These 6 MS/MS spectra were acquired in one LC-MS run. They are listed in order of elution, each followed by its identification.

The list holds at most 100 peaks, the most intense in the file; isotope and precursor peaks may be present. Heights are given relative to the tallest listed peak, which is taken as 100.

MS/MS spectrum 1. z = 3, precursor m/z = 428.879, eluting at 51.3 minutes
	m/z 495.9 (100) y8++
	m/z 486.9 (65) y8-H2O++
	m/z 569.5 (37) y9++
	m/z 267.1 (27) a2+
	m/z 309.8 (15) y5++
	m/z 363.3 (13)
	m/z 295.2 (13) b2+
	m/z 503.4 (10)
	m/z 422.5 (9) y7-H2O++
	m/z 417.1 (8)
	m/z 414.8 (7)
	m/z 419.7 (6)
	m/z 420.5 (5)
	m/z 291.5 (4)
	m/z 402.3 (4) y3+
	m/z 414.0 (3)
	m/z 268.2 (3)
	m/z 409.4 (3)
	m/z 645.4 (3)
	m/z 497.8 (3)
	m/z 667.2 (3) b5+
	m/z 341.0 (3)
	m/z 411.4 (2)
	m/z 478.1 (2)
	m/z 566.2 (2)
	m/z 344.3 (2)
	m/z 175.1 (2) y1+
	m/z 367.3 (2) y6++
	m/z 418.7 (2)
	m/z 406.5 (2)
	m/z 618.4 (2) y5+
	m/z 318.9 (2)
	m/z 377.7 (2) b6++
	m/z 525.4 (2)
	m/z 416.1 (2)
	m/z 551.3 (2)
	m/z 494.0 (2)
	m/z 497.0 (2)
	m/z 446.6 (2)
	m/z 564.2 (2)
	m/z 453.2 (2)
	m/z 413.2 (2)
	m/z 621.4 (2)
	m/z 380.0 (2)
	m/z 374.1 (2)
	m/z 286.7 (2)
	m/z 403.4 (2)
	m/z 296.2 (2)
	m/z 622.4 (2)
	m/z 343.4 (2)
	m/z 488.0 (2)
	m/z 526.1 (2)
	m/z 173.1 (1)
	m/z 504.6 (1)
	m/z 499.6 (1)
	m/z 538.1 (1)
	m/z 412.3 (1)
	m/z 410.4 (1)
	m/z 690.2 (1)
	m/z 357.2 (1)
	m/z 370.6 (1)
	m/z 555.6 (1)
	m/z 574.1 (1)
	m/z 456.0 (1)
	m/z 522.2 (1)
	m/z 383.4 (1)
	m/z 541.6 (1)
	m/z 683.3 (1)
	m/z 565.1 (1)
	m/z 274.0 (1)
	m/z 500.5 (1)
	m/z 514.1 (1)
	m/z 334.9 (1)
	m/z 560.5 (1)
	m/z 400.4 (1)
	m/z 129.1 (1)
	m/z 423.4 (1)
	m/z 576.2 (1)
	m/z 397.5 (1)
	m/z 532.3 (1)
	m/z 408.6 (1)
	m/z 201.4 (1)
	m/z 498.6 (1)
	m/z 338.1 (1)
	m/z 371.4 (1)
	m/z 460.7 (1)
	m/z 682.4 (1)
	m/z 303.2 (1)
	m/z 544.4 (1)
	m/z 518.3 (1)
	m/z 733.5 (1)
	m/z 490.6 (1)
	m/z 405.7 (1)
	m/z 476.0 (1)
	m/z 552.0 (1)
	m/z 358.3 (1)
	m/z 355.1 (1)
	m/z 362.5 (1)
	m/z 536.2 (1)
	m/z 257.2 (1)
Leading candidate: FFEQDSEVKR [probable, 95%]

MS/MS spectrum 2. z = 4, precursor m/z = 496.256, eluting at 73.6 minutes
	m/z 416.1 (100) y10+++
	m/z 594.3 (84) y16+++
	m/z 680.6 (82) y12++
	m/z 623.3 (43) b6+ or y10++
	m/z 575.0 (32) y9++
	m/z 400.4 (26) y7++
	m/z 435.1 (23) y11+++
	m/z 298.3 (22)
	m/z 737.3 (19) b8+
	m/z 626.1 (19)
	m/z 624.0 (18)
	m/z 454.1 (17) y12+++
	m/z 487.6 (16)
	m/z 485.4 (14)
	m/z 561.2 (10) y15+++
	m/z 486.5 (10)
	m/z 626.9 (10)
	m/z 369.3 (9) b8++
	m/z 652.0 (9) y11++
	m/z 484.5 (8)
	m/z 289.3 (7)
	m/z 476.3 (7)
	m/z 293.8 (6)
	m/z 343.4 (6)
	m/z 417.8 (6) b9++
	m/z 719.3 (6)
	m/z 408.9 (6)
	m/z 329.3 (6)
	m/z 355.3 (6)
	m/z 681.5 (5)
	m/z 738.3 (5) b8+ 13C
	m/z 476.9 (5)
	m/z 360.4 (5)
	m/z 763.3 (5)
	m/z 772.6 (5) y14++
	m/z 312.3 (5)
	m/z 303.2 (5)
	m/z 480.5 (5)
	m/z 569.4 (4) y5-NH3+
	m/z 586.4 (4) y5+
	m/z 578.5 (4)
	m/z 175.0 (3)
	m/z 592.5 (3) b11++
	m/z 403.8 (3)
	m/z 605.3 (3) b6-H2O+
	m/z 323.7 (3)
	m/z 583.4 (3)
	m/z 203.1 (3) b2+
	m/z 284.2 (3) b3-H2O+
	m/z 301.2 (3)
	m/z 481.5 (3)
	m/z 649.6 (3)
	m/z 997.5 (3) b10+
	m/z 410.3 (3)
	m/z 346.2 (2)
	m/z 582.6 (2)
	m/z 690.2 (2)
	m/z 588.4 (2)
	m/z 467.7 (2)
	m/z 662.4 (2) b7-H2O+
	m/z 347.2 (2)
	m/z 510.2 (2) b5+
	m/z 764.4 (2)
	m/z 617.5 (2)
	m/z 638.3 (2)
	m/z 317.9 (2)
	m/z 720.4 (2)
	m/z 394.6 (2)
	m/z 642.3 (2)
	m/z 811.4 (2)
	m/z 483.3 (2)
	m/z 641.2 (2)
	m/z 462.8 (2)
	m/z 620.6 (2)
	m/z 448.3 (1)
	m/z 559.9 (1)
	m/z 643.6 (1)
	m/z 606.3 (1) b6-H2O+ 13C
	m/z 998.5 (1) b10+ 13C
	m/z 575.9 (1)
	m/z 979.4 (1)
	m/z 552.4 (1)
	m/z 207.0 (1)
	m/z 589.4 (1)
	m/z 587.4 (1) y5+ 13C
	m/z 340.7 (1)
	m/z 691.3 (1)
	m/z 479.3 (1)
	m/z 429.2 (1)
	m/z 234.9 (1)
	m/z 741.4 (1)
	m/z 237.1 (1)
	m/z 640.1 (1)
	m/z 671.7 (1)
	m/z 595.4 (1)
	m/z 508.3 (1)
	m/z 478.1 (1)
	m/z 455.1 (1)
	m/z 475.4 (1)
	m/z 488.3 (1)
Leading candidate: DSVHAIGGPYWNVPTGRR [secure, 99%]

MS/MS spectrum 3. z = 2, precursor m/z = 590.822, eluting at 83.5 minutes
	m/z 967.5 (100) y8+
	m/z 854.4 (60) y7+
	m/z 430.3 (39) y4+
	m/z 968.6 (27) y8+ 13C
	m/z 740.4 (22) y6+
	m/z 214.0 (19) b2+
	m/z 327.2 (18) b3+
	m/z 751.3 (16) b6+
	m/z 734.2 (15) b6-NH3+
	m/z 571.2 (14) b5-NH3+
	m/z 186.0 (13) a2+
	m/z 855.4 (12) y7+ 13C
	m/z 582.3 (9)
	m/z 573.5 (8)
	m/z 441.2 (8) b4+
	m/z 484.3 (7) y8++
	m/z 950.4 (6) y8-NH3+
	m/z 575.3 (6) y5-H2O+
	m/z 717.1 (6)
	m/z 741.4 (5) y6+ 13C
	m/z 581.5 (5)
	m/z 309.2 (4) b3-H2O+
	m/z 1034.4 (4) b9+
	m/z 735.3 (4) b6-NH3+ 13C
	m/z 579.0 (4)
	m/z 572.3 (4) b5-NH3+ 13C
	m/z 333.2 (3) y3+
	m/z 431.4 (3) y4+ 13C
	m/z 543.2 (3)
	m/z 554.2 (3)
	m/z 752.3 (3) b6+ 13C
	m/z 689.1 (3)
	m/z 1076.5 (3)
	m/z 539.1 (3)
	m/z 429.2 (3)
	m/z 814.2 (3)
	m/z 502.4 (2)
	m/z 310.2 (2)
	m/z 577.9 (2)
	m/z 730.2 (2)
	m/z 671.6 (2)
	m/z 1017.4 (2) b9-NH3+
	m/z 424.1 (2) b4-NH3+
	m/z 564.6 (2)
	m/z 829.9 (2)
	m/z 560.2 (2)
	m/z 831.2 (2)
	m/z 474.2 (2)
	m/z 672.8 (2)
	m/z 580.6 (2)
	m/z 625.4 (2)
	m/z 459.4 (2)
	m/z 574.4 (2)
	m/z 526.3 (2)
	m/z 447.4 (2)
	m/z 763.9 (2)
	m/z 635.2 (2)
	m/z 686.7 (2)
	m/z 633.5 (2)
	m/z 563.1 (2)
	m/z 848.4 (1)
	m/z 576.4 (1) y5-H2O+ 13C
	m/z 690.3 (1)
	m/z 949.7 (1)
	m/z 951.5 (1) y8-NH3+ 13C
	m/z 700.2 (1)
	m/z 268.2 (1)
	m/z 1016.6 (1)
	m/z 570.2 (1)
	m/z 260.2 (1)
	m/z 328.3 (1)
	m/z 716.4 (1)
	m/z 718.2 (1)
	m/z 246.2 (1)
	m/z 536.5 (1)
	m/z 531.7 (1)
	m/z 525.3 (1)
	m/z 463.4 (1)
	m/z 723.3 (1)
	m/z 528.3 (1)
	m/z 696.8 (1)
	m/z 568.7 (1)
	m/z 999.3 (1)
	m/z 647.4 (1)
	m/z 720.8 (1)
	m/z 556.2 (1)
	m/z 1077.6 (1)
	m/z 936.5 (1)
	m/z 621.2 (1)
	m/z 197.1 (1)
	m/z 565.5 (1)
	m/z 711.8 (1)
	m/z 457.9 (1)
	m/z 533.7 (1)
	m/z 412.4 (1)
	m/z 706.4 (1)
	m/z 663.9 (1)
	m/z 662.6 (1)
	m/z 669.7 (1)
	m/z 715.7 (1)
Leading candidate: NVLNFYPSVK [secure, 99%]

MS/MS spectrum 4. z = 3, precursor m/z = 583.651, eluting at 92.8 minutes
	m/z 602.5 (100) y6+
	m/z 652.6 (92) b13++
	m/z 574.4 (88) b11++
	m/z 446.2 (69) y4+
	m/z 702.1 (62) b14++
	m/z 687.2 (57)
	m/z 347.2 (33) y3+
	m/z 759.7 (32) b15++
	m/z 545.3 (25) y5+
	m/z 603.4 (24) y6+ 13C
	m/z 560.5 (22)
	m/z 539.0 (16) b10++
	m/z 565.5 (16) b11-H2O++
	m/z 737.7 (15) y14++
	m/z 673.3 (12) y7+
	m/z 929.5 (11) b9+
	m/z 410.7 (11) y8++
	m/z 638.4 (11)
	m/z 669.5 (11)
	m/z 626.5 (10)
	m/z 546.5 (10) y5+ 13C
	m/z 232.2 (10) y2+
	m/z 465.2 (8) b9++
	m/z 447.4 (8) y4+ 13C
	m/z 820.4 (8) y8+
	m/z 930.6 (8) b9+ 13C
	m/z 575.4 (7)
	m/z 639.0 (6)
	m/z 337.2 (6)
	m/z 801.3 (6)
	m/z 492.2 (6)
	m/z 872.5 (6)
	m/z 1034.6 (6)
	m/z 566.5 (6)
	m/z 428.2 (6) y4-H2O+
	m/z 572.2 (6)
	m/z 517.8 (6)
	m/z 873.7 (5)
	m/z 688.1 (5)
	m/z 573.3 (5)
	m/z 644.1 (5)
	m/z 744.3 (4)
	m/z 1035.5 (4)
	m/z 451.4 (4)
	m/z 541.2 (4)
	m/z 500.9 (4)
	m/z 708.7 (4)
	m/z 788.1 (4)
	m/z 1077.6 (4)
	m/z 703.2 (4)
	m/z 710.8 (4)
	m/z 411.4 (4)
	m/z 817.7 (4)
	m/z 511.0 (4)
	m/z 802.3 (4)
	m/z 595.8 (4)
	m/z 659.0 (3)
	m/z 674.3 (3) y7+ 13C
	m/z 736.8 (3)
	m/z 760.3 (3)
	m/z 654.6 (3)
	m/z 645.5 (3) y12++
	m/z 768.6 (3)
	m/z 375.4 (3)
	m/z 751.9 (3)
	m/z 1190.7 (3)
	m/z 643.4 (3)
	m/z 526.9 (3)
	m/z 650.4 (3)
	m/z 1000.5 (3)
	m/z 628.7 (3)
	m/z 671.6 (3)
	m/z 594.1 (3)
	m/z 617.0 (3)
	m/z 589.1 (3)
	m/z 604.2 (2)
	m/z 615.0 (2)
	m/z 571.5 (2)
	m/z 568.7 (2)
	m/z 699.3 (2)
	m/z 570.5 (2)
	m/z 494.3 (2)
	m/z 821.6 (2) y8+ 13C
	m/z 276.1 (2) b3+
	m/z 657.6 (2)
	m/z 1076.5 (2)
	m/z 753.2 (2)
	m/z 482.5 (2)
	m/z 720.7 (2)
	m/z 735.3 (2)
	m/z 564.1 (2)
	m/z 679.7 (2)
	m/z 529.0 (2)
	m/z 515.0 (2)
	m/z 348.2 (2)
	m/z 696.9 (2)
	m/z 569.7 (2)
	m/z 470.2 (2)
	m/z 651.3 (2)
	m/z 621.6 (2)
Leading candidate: AGFPSDKLIFAGVVDGR [secure, 99%]

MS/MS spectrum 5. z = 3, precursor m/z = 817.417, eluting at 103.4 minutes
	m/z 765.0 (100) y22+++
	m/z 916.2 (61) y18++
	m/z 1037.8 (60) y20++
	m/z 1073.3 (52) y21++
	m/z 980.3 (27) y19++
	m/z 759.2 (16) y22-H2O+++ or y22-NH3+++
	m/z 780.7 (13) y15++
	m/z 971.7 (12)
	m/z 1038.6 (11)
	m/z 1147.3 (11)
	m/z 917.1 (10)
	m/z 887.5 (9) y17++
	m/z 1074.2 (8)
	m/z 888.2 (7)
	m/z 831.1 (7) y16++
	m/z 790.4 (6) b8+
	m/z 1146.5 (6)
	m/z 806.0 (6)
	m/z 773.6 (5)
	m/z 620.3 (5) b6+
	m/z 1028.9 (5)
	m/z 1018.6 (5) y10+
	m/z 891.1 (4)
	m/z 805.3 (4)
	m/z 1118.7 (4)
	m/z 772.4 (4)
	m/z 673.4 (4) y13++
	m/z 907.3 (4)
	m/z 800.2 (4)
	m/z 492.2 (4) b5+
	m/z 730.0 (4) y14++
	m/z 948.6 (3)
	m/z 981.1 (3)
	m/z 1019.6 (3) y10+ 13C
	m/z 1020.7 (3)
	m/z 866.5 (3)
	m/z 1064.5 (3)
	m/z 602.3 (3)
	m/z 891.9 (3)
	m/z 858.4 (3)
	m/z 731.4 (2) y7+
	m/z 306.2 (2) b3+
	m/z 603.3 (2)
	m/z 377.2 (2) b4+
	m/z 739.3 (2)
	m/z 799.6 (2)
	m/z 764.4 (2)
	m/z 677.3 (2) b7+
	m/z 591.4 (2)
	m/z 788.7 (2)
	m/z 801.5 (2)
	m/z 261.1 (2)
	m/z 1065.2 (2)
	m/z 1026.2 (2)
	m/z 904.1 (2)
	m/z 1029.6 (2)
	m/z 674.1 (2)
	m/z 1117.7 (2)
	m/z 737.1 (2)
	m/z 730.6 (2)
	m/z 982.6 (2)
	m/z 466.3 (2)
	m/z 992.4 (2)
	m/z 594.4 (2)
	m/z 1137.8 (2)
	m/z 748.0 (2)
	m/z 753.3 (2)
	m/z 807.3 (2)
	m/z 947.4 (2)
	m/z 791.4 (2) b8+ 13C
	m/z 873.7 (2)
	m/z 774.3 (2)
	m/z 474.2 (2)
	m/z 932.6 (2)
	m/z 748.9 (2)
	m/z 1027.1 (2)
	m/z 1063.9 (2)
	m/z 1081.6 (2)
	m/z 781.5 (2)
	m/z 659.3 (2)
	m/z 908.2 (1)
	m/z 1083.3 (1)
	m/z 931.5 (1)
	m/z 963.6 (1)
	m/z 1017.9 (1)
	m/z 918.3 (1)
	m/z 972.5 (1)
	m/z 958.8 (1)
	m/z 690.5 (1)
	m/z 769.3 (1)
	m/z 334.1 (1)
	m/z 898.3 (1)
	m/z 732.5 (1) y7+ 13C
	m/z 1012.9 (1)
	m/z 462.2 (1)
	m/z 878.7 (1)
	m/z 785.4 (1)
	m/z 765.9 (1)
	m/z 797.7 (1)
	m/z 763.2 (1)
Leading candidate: SAFADQGLTTLDLVSLSGAHSFGR [secure, 99%]

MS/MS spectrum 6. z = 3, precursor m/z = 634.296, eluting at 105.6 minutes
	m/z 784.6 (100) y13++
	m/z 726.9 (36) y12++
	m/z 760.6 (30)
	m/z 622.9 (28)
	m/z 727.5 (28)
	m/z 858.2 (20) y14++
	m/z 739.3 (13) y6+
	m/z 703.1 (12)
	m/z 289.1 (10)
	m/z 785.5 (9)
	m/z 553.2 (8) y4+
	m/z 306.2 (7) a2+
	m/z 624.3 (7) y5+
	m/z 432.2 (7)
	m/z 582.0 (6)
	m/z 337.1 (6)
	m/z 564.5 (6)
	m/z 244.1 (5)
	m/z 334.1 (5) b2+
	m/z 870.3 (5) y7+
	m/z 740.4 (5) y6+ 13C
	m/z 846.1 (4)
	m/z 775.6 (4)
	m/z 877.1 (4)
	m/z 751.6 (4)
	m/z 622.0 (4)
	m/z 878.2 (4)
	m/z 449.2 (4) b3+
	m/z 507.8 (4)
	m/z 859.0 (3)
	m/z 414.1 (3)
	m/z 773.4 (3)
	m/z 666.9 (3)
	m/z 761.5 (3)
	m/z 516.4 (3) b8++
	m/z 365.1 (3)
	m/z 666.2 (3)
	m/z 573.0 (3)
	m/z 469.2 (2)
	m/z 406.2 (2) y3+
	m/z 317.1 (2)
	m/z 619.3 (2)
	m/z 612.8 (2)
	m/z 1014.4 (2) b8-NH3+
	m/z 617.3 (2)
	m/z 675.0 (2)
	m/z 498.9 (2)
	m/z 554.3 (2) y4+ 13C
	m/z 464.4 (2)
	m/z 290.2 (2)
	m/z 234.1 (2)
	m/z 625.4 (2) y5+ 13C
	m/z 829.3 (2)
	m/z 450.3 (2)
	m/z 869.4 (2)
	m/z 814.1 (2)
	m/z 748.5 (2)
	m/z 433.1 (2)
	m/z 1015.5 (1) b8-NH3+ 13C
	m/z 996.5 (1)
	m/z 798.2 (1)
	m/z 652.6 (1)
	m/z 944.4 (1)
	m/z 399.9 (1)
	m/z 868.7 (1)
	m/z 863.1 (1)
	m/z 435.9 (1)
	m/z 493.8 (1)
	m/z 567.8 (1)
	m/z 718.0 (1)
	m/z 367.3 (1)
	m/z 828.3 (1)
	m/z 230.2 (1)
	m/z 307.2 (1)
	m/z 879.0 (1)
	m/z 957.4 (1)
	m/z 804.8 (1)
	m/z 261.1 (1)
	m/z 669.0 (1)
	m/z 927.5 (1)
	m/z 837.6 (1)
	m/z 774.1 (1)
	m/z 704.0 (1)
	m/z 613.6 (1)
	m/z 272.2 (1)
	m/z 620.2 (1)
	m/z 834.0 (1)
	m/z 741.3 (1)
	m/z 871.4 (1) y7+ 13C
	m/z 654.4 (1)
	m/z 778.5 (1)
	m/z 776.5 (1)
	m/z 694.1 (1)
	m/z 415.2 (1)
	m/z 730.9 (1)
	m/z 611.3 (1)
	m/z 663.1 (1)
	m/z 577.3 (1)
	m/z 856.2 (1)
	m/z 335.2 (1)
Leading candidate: WFDPLRESMDAFMQK [secure, 99%]

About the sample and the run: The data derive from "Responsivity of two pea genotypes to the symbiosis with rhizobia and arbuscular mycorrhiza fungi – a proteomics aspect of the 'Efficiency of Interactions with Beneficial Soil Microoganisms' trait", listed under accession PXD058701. Sample: Lathyrus oleraceus. The sample: strain: k-3358 (low responsive); material: root; treatment: non-inoculated control; time: 4 weeks growth; medium: non-sterile soil. Enzymatic digestion was performed using trypsin. Instrument = LTQ Orbitrap; fragmentation = CID. Fragment m/z values are accurate only to about 0.5.